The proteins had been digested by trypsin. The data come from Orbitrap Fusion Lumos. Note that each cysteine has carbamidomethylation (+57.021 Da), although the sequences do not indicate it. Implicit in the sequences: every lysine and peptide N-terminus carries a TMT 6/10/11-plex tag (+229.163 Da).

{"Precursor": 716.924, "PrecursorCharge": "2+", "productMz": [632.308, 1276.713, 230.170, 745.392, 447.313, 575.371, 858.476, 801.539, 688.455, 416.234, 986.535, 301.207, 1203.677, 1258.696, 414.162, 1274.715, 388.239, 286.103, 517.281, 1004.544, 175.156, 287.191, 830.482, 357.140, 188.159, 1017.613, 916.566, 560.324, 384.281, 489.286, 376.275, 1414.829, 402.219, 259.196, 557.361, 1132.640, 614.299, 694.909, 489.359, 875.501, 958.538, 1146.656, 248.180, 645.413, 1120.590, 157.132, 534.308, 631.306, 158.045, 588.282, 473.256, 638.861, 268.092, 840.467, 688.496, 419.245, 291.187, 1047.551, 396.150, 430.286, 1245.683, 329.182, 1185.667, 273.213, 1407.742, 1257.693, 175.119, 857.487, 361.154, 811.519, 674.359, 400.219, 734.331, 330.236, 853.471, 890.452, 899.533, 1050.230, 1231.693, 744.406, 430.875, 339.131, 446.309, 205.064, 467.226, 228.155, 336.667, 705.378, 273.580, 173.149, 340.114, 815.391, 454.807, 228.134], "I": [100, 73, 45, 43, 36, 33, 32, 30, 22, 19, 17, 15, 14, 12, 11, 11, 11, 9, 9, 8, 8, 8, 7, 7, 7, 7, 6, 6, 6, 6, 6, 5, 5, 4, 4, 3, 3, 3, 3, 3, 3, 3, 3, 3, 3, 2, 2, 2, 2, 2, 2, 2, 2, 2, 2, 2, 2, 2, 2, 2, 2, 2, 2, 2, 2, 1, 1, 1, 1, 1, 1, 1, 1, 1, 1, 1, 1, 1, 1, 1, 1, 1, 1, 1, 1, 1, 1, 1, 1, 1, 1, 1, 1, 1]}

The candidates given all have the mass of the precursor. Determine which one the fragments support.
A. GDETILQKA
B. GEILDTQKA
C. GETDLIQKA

Option: C; peptide: GETDLIQKA. The b and y ion matches total 11 for A, 8 for B and 14 for C.

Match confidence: 99%
Peak identities: intact tag 230.170 | a1 259.196 | b1 287.191 | a2 388.239 | b2 416.234 | y2-NH3 430.286 | y2 447.313 | a3 489.286 | b3 517.281 | y3-H2O 557.361 | y3 575.371 | b4-H2O 614.299 | b4 632.308 | y4 688.455 | b5 745.392 | y5 801.539 | a6 830.482 | b6-H2O 840.467 | b6 858.476 | y6-NH3 899.533 | y6 916.566 | a7 958.538 | b7 986.535 | y7 1017.613 | y8 1146.656